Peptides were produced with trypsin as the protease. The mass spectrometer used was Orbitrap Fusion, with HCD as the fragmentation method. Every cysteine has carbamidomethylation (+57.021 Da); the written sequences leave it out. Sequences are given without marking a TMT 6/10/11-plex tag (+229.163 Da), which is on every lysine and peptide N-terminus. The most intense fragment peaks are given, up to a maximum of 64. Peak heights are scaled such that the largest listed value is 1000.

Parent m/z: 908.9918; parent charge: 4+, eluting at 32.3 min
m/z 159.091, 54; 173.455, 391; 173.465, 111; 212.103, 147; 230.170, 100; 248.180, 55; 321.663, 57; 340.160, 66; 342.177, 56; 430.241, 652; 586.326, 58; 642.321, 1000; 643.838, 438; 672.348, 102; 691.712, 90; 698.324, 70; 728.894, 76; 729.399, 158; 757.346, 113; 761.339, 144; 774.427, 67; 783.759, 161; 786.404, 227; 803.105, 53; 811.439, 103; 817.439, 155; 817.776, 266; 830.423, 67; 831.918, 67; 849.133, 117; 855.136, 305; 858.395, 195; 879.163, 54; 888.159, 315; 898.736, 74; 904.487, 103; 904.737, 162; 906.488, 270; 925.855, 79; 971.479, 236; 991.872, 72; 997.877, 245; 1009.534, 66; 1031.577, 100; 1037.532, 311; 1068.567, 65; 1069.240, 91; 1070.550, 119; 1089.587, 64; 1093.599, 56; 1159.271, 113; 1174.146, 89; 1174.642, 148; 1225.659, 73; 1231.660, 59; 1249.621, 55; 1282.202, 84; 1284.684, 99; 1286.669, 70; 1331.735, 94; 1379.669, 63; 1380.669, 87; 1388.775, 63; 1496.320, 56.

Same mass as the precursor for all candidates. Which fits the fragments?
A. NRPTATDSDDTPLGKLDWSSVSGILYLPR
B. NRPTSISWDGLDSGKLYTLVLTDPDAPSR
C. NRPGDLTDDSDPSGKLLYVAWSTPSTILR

Answer B: NRPTSISWDGLDSGKLYTLVLTDPDAPSR. The b and y ions that match come to 0 for A, 31 for B and 0 for C.

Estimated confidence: 99%
What each peak is: W immonium at 159.091 | cleaved tag at 230.170 | y(6)++ at 321.663 | y(3)-NH3+ at 342.177 | y(4)+ at 430.241 | b(8)++ at 586.326 | y(6)+ at 642.321 | b(9)++ at 643.838 | b(10)++ at 672.348 | b(15)+++ at 691.712 | b(11)++ at 728.894 | b(16)+++ at 729.399 | y(7)+ at 757.346 | b(17)+++ at 783.759 | b(12)++ at 786.404 | b(18)+++ at 817.439 | b(18)+++ isotope at 817.776 | b(19)+++ at 855.136 | y(8)+ at 858.395 | b(20)+++ at 888.159 | parent-H2O++++ at 904.487 | parent-NH3++++ at 904.737 | b(21)+++ at 925.855 | y(9)+ at 971.479 | b(23)+++ at 997.877 | y(17)++ at 1031.577 | b(25)+++ at 1068.567 | y(10)+ at 1070.550 | b(16)++ at 1093.599 | y(20)++ at 1174.146 | y(20)++ isotope at 1174.642 | b(18)++ at 1225.659 | y(21)++ at 1231.660 | b(19)++ at 1282.202 | y(12)+ at 1284.684 | b(9)+ at 1286.669 | b(20)++ at 1331.735 | b(23)++ at 1496.320